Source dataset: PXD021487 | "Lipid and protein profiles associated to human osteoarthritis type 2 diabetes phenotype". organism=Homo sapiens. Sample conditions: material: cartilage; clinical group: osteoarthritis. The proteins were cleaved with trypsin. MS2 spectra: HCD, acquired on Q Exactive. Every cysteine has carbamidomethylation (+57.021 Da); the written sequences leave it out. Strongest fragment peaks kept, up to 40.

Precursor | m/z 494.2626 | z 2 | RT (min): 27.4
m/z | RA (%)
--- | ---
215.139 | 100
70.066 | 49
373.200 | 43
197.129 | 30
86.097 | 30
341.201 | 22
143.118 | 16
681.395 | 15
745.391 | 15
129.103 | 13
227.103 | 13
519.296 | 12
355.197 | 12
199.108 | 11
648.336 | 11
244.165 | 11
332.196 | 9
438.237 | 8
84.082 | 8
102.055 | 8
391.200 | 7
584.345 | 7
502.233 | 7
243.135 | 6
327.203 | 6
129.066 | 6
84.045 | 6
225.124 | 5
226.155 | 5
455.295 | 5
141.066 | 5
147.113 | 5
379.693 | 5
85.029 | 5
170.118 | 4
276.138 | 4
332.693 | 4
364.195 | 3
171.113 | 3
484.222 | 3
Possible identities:
#1 ELPEKM[Oxidation]PK [firm]
Molecular formula: C43H74N10O14S
Theoretical neutral mass: 986.5107 Da
Precursor mass error: -0.0 ppm
Share of listed intensity explained: 82%
Cleavages seen: 6 of 7
Source protein: Decorin (DCN, P07585)
Position in protein: 143-150
Labelled peaks:
| m/z | ion |
|---|---|
| 70.066 | Imm-P |
| 84.045 | Imm-E-H2O |
| 84.082 | Imm-K-NH3 |
| 86.097 | Imm-L/I |
| 102.055 | a1 |
| 129.103 | y1-H2O |
| 147.113 | y1 |
| 199.108 | int. PE-CO |
| 215.139 | a2 |
| 225.124 | b2-H2O |
| 226.155 | y2-H2O |
| 227.103 | int. PE |
| 243.135 | b2 |
| 244.165 | y2 |
| 276.138 | int. KM[Oxidation] |
| 327.203 | y3-CH4SO |
| 341.201 | y6-CH4SO^2+ |
| 355.197 | int. PEK |
| 364.195 | y6-H2O^2+ |
| 373.200 | y6^2+ |
| 391.200 | y3 |
| 455.295 | y4-CH4SO |
| 502.233 | int. PEKM[Oxidation] |
| 519.296 | y4 |
| 584.345 | y5-CH4SO |
| 648.336 | y5 |
| 681.395 | y6-CH4SO |
| 745.391 | y6 |